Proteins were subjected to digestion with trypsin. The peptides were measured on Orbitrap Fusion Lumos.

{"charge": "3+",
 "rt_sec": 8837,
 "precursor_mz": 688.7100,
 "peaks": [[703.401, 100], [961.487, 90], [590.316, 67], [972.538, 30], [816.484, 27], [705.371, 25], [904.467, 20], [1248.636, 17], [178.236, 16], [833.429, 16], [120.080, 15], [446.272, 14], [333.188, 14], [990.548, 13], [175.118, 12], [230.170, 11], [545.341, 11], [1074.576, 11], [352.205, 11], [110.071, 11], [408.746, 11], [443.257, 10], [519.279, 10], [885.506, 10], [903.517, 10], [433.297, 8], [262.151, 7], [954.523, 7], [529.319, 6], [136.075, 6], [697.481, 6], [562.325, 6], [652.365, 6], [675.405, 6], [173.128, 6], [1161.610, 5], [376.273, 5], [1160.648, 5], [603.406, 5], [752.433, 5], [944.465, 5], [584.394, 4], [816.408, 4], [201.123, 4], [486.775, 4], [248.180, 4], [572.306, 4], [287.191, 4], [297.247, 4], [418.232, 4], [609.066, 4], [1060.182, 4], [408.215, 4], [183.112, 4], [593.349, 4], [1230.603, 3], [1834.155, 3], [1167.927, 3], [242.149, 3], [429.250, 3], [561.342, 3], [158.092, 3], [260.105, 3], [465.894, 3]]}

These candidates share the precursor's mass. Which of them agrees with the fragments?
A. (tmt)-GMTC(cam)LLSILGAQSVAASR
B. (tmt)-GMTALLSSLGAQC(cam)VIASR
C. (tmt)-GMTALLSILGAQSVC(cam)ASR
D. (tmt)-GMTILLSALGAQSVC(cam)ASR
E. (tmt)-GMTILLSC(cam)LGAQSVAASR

Answer B: (tmt)-GMTALLSSLGAQC(cam)VIASR.

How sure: near certain, 99%
Ions assigned: 158.09: y1-NH3, 173.13: LS-CO internal, 175.12: y1, 183.11: LS-H2O internal, 201.12: LS internal, 230.17: whole tag, 242.15: LGA internal, 260.11: C(cam)V internal, 262.15: y2, 287.19: b1, 333.19: y3, 408.22: y7-H2O++, 418.23: b2, 446.27: y4, 519.28: b3, 545.34: y5, 562.33: a4, 572.31: b4-H2O, 590.32: b4, 675.41: a5, 703.40: b5, 705.37: y6, 816.41: y7-NH3, 816.48: b6, 833.43: y7, 885.51: b7-H2O, 903.52: b7, 904.47: y8, 944.47: y9-NH3, 961.49: y9, 972.54: b8-H2O, 990.55: b8, 1074.58: y10, 1160.65: b10, 1161.61: y11, 1248.64: y12